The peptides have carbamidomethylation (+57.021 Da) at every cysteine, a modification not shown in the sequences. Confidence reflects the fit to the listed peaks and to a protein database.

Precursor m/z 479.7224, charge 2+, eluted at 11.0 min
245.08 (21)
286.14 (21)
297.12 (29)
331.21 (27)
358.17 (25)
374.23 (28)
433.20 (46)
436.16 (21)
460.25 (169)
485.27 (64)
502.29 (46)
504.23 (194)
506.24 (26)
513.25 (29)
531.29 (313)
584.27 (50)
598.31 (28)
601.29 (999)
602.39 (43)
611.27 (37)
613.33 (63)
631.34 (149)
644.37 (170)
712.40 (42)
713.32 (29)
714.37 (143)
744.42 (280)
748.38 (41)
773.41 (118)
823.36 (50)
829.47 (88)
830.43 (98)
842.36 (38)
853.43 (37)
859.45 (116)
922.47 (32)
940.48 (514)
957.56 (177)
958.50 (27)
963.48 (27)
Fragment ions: y(3)+ = 433.20 | y(4)+ = 504.23 | y(5)+ = 601.29 | y(6)+ = 714.37 | b(2)+ = 245.08 | y(5)-NH3+ = 584.27
Sequence: EDLPAEER
Confidence: strong, 95%
Runners-up: none
Precursor error: -10.5 ppm
Species: Periconia digitata
Neutral mass: 957.430 Da

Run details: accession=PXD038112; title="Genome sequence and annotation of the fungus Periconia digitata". In terms of species, the sample is from Periconia digitata. Experimental condition: strain: Y3 (CNCM I-4278); material: mycelium. The digesting enzyme was trypsin. The instrument was timsTOF Pro.